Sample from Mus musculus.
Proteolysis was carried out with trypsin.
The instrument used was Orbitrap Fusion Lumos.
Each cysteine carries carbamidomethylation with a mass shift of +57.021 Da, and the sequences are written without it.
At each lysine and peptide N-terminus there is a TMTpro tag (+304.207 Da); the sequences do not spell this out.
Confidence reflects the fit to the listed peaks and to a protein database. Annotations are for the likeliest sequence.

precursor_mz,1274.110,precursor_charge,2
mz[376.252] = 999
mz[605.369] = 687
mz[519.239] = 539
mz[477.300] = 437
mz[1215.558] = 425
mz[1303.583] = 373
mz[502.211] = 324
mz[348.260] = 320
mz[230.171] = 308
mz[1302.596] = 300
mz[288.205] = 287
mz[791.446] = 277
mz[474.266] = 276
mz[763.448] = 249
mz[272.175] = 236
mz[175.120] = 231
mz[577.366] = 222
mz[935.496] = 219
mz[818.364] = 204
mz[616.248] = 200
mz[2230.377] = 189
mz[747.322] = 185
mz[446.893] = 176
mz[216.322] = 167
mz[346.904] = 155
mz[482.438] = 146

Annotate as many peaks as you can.
- y1, 175.120
- y4, 519.239
- y6, 747.322
- y7, 818.364
- y11, 1215.558
- y12, 1302.596
- b1, 376.252
- b2, 477.300
- b3, 605.369
- b4, 791.446
- b6, 935.496
- y4-NH3, 502.211
- y5-NH3, 616.248
- a1, 348.260
- a3, 577.366
- a4, 763.448

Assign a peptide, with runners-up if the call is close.
ATQWGSFYSPAQTANNPCSR 0.99